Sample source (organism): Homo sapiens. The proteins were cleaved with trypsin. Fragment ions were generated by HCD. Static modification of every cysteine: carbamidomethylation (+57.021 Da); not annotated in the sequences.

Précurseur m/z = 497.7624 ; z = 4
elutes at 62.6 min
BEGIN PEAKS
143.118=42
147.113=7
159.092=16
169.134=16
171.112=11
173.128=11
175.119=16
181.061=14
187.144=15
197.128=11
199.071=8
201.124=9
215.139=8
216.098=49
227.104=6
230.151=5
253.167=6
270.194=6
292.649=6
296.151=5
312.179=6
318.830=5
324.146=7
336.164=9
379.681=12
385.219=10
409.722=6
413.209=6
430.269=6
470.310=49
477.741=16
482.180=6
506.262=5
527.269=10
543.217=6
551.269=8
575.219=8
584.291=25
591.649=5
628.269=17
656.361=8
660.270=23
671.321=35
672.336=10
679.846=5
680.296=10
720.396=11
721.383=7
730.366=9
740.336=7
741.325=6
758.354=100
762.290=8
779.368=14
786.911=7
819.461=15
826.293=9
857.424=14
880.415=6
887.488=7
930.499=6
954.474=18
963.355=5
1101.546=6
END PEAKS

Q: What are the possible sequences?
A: SQVTLTKEFPVSSGSQHR (prob. 99%)

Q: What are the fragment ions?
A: y1 175.119; y2 312.179; y4 527.269; y5 584.291; y5^2 292.649; y6 671.321; y6^2 336.164; y7 758.354; y7^2 379.681; y8 857.424; y9 954.474; y9^2 477.741; y9^3 318.830; y10 1101.546; y12^2 679.846; y13^2 730.366; y14^2 786.911; y16^3 591.649; b2 216.098; b8 887.488; y7-NH3 741.325; b2-NH3 199.071; int. PV-CO 169.134; int. VT-CO 173.128; int. TL-CO 187.144; int. PV 197.128; int. VT 201.124; int. TL 215.139; int. TK 230.151; int. TKEF 506.262